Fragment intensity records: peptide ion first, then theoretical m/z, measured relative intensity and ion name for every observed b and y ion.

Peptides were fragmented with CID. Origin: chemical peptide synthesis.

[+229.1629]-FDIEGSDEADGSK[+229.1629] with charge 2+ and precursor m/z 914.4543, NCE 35
376.276	100	y1
377.239	70	b1
463.308	30	y2
492.266	490	b2
519.251	50	y8^2+
520.329	999	y3
605.350	130	b3
635.356	80	y4
706.393	200	y5
734.392	310	b4
791.414	80	b5
835.436	410	y6
878.446	70	b6
950.463	60	y7
993.473	450	b7
1037.495	50	y8
1094.516	300	y9
1122.515	150	b8
1193.552	70	b9
1223.559	140	y10
1308.579	889	b10
1336.643	260	y11
1365.601	20	b11
1451.670	100	y12
1452.633	90	b12

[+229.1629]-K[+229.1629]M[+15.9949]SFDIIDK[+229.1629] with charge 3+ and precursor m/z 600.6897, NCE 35
376.276	416	y1
491.303	166	y2
542.299	999	b5^2+
655.383	166	b7^2+
712.897	416	b8^2+
717.471	583	y4

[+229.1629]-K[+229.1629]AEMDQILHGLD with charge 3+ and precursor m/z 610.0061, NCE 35
394.258	83	b3^2+
441.209	208	y4
459.778	21	b4^2+
517.291	395	b5^2+
554.293	42	y5
581.321	687	b6^2+
637.863	750	b7^2+
694.405	999	b8^2+
762.934	167	b9^2+
795.436	42	y7

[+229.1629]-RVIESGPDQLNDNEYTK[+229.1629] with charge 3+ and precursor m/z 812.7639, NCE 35
364.237	20	b4^2+
376.276	200	y1
386.271	20	b1
407.753	20	b5^2+
436.264	30	b6^2+
442.240	10	y5^2+
477.323	190	y2
484.790	40	b7^2+
485.340	40	b2
499.753	70	y6^2+
542.303	999	b8^2+
556.775	30	y7^2+
598.424	90	b3
606.333	250	b9^2+
613.317	20	y8^2+
640.387	310	y3
662.875	210	b10^2+
677.346	40	y9^2+
719.896	290	b11^2+
727.466	160	b4
734.859	150	y10^2+
769.429	310	y4
777.410	999	b12^2+
783.386	180	y11^2+
834.431	150	b13^2+
855.413	40	y13^2+
871.520	70	b6
883.472	300	y5
898.952	420	b14^2+
919.934	30	y14^2+
968.573	50	b7
976.476	20	y15^2+
980.484	170	b15^2+
998.499	130	y6
1026.010	10	y16^2+
1031.008	100	b16^2+
1083.600	130	b8
1112.542	130	y7
1211.658	40	b9
1225.626	50	y8
1324.742	30	b10
1353.685	70	y9
1468.712	110	y10

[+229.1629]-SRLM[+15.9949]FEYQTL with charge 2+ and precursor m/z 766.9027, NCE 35
233.150	20	y2
361.208	10	y3
473.303	190	b2
505.271	130	b6^2+
524.271	20	y4
586.387	60	b3
650.831	679	b8^2+
653.314	20	y5
701.355	999	b9^2+
733.423	50	b4
800.383	10	y6
880.491	30	b5
947.418	10	y7
1009.534	90	b6
1060.502	10	y8
1172.597	70	b7
1300.656	60	b8

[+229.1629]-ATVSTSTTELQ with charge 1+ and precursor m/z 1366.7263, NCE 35
402.255	50	b2
501.323	110	b3
588.355	100	b4
689.403	120	b5
776.435	140	b6
866.410	10	y8
877.483	150	b7
978.531	190	b8
1107.573	969	b9
1220.657	999	b10

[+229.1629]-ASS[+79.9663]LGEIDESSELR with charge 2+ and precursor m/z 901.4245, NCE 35
288.203	120	y2
301.207	110	b1
388.239	110	b2
417.246	70	y3
474.735	140	y8^2+
504.278	330	y4
539.257	20	y9^2+
555.238	40	b3
567.767	40	y10^2+
591.310	300	y5
624.309	20	y11^2+
668.322	20	b4
707.809	50	y12^2+
720.352	999	y6
725.343	90	b5
751.325	30	y13^2+
835.379	390	y7
854.386	649	b6
948.463	240	y8
967.470	280	b7
1077.506	100	y9
1082.497	350	b8
1134.527	360	y10
1211.539	200	b9
1247.611	480	y11
1298.571	120	b10
1385.604	130	b11
1414.610	20	y12
1501.642	90	y13
1514.646	80	b12
1627.730	120	b13

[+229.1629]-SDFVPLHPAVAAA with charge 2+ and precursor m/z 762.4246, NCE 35
423.745	10	y9^2+
432.229	80	b2
499.287	280	y6
513.284	270	b7^2+
561.811	60	b8^2+
579.298	40	b3
597.329	400	b9^2+
636.346	30	y7
646.864	829	b10^2+
678.366	230	b4
682.382	999	b11^2+
717.901	899	b12^2+
775.419	10	b5
846.483	90	y9
888.503	170	b6
1025.562	539	b7
1092.620	30	y11

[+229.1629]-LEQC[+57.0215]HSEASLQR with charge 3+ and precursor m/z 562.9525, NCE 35
175.119	50	y1
252.150	20	y4^2+
544.251	90	y9^2+
557.263	519	b7^2+
574.331	490	y5
600.355	340	b3
608.280	30	y10^2+
636.298	70	b9^2+
672.802	20	y11^2+
692.840	40	b10^2+
703.373	519	y6
756.869	190	b11^2+
760.386	679	b4
790.405	999	y7
897.445	40	b5
927.464	90	y8

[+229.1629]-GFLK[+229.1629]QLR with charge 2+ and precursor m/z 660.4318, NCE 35
287.192	120	b1
288.203	80	y2
416.262	80	y3
434.260	280	b2
452.805	120	b4^2+
516.834	639	b5^2+
517.340	40	y6^2+
547.344	240	b3
573.376	759	b6^2+
773.519	280	y4
886.604	240	y5
904.602	120	b4
1032.661	400	b5
1033.672	320	y6
1145.745	999	b6

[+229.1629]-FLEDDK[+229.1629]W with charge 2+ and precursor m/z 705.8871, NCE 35
377.239	200	b1
461.229	10	y5^2+
490.323	120	b2
517.771	10	y6^2+
562.355	999	y2
603.842	270	b6^2+
619.365	250	b3
677.382	599	y3
734.392	539	b4
792.409	170	y4
849.419	889	b5
921.452	150	y5
1034.536	210	y6

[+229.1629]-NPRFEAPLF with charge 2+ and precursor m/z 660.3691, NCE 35
279.170	40	y2
344.213	250	b1
372.721	50	b4^2+
376.223	160	y3
437.243	689	b5^2+
441.266	10	b2
447.260	80	y4
472.761	310	b6^2+
521.288	769	b7^2+
576.303	10	y5
577.830	999	b8^2+
597.367	60	b3
744.435	30	b4
873.478	290	b5
879.472	10	y7
944.515	420	b6
976.525	539	y8
1041.568	10	b7
1154.652	100	b8

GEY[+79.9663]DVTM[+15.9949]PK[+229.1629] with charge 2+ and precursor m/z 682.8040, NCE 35
376.276	50	y1
430.101	30	b3
468.257	10	y6^2+
473.328	999	y2
545.128	40	b4
589.772	20	y7^2+
620.364	120	y3
644.196	160	b5
654.293	20	y8^2+
721.412	210	y4
745.244	50	b6
820.480	20	y5
892.279	470	b7
935.507	20	y6